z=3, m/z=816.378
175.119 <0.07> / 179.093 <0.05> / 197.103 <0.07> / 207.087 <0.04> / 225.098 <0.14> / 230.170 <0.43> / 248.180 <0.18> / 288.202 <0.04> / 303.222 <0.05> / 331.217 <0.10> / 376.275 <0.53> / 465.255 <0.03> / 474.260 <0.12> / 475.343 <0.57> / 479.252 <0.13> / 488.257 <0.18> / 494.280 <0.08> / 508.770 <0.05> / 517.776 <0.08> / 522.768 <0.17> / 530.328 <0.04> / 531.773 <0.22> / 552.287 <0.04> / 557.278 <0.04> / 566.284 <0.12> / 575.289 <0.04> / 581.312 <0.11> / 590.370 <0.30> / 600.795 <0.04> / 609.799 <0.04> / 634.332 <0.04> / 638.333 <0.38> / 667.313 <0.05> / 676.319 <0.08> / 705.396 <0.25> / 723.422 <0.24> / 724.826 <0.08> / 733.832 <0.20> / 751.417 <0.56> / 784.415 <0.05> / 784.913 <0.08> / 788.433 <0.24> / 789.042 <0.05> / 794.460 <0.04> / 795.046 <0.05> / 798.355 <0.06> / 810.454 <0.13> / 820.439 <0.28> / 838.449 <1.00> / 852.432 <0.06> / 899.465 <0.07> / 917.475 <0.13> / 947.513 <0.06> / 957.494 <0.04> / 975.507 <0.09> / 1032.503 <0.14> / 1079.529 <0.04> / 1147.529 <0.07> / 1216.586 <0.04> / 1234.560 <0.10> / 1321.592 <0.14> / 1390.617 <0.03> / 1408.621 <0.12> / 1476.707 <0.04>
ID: (tmt)-TYSGLSHSSSDDEM(ox)DDVK(tmt) 99%
PTMs: a TMT 6/10/11-plex tag on the N-terminus, oxidation on M14 and a TMT 6/10/11-plex tag on K18; Cleavages seen: 16 of 17; Precursor neutral mass: 2446.112 Da
Assigned peaks:
m/z 376.275: y1
m/z 475.343: y2
m/z 590.370: y3
m/z 705.396: y4
m/z 852.432: y5
m/z 331.217: b1
m/z 494.280: b2
m/z 581.312: b3
m/z 638.333: b4
m/z 751.417: b5
m/z 838.449: b6
m/z 975.507: b7
m/z 488.257: b7^2
m/z 531.773: b8^2
m/z 575.289: b9^2
m/z 676.319: b11^2
m/z 733.832: b12^2
m/z 798.355: b13^2
m/z 788.433: y5-CH4SO
m/z 917.475: y6-CH4SO
m/z 1032.503: y7-CH4SO
m/z 1147.529: y8-CH4SO
m/z 1234.560: y9-CH4SO
m/z 1321.592: y10-CH4SO
m/z 1408.621: y11-CH4SO
m/z 820.439: b6-H2O
m/z 957.494: b7-H2O
m/z 479.252: b7-H2O^2
m/z 522.768: b8-H2O^2
m/z 566.284: b9-H2O^2
m/z 609.799: b10-H2O^2
m/z 667.313: b11-H2O^2
m/z 724.826: b12-H2O^2
m/z 303.222: a1
m/z 723.422: a5
m/z 810.454: a6
m/z 947.513: a7
m/z 795.046: prec-CH4SO^3
m/z 197.103: internal-SH-CO
m/z 207.087: internal-SH-H2O
m/z 225.098: internal-SH
m/z 230.170: tag ion

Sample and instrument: The sample is from Drosophila melanogaster. The enzyme used for digestion was trypsin. Instrument = Orbitrap Fusion; fragmentation = HCD.